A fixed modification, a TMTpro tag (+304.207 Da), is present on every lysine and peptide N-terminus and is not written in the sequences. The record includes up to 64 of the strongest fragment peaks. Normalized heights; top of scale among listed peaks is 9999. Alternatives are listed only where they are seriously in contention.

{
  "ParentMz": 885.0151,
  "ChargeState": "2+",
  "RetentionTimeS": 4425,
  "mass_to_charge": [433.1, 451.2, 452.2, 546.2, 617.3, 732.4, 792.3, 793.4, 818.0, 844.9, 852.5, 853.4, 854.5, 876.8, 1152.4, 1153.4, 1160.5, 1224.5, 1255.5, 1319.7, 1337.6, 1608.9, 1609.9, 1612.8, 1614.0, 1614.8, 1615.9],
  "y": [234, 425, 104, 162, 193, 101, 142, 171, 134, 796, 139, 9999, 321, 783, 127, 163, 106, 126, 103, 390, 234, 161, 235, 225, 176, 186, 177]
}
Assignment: QLANM(+15.99)VNNLK
P(correct): 90%
PTMs: oxidation on M5 | Formula: C64[13C]14H135N17[15N]4O22S | Intensity explained: 8% | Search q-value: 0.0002 | Source protein: E3 ubiquitin-protein ligase TRIM21 (TRIM21, P19474) | Taxon: Homo sapiens | Measured neutral mass: 1768.016 Da | Residues the ladder does not order: L2-A3, N4-L9
Labelled peaks: y1 (451.2), y9-NH3 (1319.7), b1 (433.1), b3 (617.3), y1 iso1 (452.2)

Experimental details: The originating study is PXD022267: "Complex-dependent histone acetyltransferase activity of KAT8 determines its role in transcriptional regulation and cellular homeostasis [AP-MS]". The sample was obtained from Homo sapiens. The sample: strain: THP-1; material: cells, anti-FLAG immunoprecipitate; treatment: anti-FLAG pull-down; mixed bait: parental, FLAG-KANSL2, FLAG-KANSL3, FLAG-KAT8. Cleavage enzyme: trypsin. Acquired on Orbitrap Fusion Lumos with CID. Fragment m/z values are accurate only to about 0.5.